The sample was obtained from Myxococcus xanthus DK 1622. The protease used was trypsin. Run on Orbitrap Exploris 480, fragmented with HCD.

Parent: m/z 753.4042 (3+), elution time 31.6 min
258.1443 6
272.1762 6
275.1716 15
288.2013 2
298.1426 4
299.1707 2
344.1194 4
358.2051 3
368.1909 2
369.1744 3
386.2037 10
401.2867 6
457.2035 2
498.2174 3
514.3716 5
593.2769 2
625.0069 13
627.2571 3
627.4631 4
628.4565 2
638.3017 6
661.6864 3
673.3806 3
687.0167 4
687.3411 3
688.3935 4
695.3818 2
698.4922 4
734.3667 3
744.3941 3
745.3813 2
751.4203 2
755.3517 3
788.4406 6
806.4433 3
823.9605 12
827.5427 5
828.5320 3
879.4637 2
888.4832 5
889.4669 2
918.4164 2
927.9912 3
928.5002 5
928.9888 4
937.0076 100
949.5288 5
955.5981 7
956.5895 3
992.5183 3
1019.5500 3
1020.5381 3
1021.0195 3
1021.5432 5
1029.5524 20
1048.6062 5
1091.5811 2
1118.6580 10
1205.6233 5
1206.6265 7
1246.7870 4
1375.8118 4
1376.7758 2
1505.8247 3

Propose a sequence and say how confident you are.
SLGQPEAAEEKYQEALILLR
Confidence in the match: confident, 99%

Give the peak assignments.
b3 (258.14); y2 (288.20); internal PEA (298.14); internal LGQ (299.17); b4-H2O (368.19); b4-NH3 (369.17); b4 (386.20); y3 (401.29); internal PEAAE (498.22); y4 (514.37); y5 (627.46); y11^2 (688.39); y6 (698.49); y13^2 (788.44); y14^2 (823.96); y7 (827.54); y15-H2O^2 (879.46); y15^2 (888.48); y16-H2O^2 (927.99); y16-NH3^2 (928.50); y16^2 (937.01); y8 (955.60); y17-NH3^2 (992.52); y18-H2O^2 (1020.54); y18^2 (1029.55); y9 (1118.66); y11 (1375.81)

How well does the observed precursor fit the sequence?
Error -2.1 ppm vs. calculated m/z 753.4057.

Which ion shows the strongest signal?
Identity of m/z 937.0076: y16^2 - the last 16 residues (PEAAEEKYQEALILLR), charge 2+.